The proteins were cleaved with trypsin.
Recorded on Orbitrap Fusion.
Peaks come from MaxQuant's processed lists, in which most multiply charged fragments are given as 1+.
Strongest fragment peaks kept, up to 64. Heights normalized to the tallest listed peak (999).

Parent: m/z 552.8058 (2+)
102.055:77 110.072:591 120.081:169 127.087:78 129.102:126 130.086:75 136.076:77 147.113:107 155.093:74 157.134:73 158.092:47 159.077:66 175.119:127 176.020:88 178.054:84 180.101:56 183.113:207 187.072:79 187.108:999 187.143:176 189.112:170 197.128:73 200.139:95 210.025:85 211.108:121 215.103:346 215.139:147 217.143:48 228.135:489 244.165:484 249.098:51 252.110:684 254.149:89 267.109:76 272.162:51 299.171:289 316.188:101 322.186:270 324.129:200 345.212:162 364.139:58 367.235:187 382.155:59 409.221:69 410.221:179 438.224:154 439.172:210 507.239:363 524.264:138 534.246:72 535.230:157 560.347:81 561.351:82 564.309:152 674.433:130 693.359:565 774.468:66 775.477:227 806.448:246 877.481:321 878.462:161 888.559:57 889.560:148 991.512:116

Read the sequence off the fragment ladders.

The 2+ precursor at m/z 552.8058 corresponds to a neutral mass of 1103.597 Da.

The y ladder begins at 19.018 (water plus a proton) and is read from the C-terminus:
y1 175.119: +156.101 = R
y2 322.186: +147.067 = F
y4 564.309: +242.123 = a mass that would fit E + L/I, or K + N
y5 693.359: +129.050 = E
y6 806.448: +113.089 = L/I
y7 877.481: +71.033 = A
y8 991.512: +114.031 = N
Spacing between the final y ion and MH+: 113.09 = L/I

Reading from the N-terminal end, the b series starts at a proton (1.007):
b2 228.135: +227.128 = a mass that would fit A + R, or L/I + N, or Q + V
b3 299.171: +71.036 = A

What the steps support is LNALE(242.123 Da)FR; they leave the rest open. L is written for L/I.

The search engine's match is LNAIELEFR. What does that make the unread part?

242.123: LE, 242.127 by calculation
Its calculated mass is 1103.598 Da, and the precursor gives 1103.597.

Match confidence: 0.99
Fragment matches: 102.055 = imm(E), 120.081 = imm(F), 158.092 = y1-NH3, 175.119 = y1, 200.139 = a2, 211.108 = b2-NH3, 228.135 = b2, 299.171 = b3, 322.186 = y2, 524.264 = b5-NH3, 564.309 = y4, 693.359 = y5, 806.448 = y6, 877.481 = y7, 991.512 = y8